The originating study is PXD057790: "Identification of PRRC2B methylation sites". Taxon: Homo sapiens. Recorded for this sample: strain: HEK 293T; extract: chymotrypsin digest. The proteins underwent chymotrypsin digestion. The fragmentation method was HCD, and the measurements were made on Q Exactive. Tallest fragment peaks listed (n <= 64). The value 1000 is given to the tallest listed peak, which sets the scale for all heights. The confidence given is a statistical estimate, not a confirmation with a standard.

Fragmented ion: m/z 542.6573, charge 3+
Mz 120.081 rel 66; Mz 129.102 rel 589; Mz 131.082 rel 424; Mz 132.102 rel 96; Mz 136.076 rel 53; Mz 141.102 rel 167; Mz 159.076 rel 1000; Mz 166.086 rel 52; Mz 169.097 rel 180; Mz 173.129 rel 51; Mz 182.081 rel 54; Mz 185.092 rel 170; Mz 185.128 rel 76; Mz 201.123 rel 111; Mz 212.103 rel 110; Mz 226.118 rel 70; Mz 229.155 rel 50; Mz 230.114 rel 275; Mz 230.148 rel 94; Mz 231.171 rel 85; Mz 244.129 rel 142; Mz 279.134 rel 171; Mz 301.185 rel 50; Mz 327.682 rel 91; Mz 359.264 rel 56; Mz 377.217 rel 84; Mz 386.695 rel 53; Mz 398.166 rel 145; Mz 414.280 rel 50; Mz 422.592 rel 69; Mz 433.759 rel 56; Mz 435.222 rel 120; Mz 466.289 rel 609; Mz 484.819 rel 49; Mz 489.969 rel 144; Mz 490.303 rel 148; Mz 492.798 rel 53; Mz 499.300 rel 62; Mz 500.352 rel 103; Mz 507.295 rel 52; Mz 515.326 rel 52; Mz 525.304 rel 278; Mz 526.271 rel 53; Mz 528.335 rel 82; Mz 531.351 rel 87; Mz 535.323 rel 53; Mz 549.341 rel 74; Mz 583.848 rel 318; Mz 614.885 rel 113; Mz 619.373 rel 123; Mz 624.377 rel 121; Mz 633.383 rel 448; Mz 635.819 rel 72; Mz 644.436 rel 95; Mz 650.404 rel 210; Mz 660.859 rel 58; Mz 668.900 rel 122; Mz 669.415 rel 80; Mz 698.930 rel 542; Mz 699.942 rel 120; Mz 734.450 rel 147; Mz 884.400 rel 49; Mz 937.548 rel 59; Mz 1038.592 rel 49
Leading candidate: SAAPAGGDKKVIATKVL (0.99)
Modifications: none
Mass error: -0.7 ppm
Share of listed intensity explained: 48%
Backbone bonds with an ion: 10 of 16
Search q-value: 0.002
From protein: Y-box-binding protein 1 (YBX1, P67809)
Residues: 44-60
Species: Homo sapiens
Precursor neutral mass: 1624.950 Da
Marked peaks: {"y1 +L": 132.102, "y2 +V": 231.171, "y3 +K": 359.264, "y5 +AT": 531.351, "y6 +I": 644.436, "y9++ +KKV": 500.352, "y12++ +GGD": 614.885, "y13++ +A": 650.404, "y14++ +P": 698.930, "y14+++": 466.289, "y15++ +A": 734.450, "y15+++": 489.969, "b2 +SA": 159.076, "b3 +A": 230.114, "b3-H2O": 212.103, "a2": 131.082, "int(PAG)": 226.118, "int(ATK)": 301.185, "int(PAGGD)": 398.166, "y15+++ 13C": 490.303}